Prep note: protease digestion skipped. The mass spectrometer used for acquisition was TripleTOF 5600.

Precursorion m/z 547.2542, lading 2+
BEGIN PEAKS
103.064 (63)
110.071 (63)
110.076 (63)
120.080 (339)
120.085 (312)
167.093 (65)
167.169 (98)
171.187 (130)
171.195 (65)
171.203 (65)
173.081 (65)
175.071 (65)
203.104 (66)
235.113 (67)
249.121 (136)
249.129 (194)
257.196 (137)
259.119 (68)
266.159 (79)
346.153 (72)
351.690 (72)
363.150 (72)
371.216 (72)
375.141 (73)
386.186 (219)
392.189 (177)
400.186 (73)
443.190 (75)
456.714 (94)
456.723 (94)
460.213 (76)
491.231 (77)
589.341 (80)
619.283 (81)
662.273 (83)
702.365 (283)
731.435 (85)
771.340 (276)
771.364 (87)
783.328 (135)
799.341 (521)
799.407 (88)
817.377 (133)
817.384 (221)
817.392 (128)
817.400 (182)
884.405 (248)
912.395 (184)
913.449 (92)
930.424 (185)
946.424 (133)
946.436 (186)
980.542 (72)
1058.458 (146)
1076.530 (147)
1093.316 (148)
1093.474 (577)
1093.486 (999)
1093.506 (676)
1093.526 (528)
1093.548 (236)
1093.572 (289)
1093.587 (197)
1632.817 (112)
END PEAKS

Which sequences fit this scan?
FEDNRHLY
P(correct): 99%

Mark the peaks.
110.071 = Imm-H; 120.080 = Imm-F; 249.121 = a2; 351.690 = y5(2+); 456.723 = b7(2+); 702.365 = y5; 799.341 = b6; 817.392 = y6; 946.436 = y7; 1093.506 = p

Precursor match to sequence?
The calculated m/z is 547.2567, so the error is -4.6 ppm.